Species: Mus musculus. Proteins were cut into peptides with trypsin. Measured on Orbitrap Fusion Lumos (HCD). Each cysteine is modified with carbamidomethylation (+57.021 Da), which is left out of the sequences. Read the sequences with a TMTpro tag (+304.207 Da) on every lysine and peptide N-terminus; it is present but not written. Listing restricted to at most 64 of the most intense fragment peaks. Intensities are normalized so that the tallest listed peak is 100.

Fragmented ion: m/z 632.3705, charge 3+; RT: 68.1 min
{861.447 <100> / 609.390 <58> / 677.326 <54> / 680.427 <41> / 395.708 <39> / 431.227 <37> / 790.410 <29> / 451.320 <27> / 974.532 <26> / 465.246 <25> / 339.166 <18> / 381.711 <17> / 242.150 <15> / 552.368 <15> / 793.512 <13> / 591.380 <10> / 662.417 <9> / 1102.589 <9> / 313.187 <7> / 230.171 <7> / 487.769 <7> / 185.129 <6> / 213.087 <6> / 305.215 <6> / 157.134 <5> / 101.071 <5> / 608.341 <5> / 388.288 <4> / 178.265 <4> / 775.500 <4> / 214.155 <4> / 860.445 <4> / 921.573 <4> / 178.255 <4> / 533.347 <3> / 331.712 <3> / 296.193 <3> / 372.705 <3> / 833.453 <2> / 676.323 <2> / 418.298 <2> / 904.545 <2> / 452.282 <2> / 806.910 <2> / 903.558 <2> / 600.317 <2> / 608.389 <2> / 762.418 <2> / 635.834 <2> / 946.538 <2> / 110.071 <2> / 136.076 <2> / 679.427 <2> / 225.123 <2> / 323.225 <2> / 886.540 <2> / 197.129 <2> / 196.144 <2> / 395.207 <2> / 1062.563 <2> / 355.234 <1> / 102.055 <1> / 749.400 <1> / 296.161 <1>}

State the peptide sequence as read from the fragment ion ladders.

Precursor record: m/z 632.3705 | charge 3+ | neutral mass 1894.090 Da.

With water plus a proton (19.018) as the starting point, the y ladder from the C-terminus reads:
y1 451.320: +432.302 = K(+304.21)
y2 552.368: +101.048 = T
y3 609.390: +57.022 = G
y4 680.427: +71.037 = A
y5 793.512: +113.085 = L/I
y6 921.573: +128.061 = Q
From the final y ion to the whole peptide (MH+): 973.52 = unidentified residues

b series, N-terminal residue first, counted from a proton (1.007):
b1 465.246: +464.239 = C(+57.02) with the terminal +304.21
b3 677.326: +212.080 = a gap that fits D + P (order open)
b4 790.410: +113.084 = L/I
b5 861.447: +71.037 = A
b6 974.532: +113.085 = L/I
b7 1102.589: +128.057 = Q

Result: C[212.080 Da]LALQLAGTK, incomplete where a mass is shown. L is written for L/I.

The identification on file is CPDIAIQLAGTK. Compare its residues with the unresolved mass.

The gap of 212.080 is PD, calculated 212.080.
Its calculated mass is 1894.084 Da, and the precursor gives 1894.090.

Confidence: high
Labelled peaks: 101.07 imm. Q, 157.13 internal IA-CO, 185.13 internal IA, 213.09 internal PD, 214.16 internal IQ-CO, 242.15 internal IQ, 296.19 y3-H2O++, 305.22 tag ion, 313.19 internal AIQ, 331.71 y4-H2O++, 355.23 internal IQL, 451.32 y1, 452.28 y6-H2O++, 465.25 b1, 552.37 y2, 591.38 y3-H2O, 609.39 y3, 662.42 y4-H2O, 677.33 b3, 680.43 y4, 762.42 a4, 775.50 y5-H2O, 790.41 b4, 793.51 y5, 833.45 a5, 861.45 b5, 903.56 y6-H2O, 904.55 y6-NH3, 921.57 y6, 946.54 a6, 974.53 b6, 1102.59 b7